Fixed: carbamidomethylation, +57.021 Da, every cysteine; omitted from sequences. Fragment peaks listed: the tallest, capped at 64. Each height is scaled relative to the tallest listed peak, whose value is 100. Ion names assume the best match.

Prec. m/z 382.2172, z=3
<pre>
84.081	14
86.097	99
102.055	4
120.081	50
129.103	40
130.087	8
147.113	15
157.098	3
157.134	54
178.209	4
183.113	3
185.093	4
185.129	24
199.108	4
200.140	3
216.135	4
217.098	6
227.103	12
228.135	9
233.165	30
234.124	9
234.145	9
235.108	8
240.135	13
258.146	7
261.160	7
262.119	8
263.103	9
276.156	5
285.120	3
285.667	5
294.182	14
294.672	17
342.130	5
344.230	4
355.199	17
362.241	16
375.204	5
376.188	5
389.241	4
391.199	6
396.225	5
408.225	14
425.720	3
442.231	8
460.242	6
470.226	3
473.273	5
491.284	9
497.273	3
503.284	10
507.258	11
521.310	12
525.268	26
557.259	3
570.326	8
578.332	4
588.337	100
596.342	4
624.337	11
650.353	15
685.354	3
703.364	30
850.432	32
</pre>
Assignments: imm K-NH3 = 84.081, imm L/I = 86.097, imm E = 102.055, imm F = 120.081, y(1)-H2O = 129.103, y(1)-NH3 = 130.087, y(1) = 147.113, a(3) = 240.135, y(4)++ = 261.160, y(2) = 294.182, int LNF = 375.204, y(3)-NH3 = 391.199, b(4) = 396.225, y(3) = 408.225, a(5) = 497.273, b(5)-H2O = 507.258, y(4) = 521.310, b(5) = 525.268, a(6) = 596.342, b(6) = 624.337
Assignment: [-18.0106]-EGVKEVLNFK 99%
Mods: cyclisation to pyroglutamate on the N-terminus
Elemental formula: C53H85N13O15
Precursor mass error: +0.8 ppm

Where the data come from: The sample is from Borreliella burgdorferi. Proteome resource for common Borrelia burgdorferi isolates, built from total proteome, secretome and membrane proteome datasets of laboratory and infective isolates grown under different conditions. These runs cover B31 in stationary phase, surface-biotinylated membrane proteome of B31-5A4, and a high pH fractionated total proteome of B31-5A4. Recorded for this sample: run type: fraction series; strain: B31-5A4; extract: total proteome, high pH reversed-phase fractionation; fraction: fraction 3.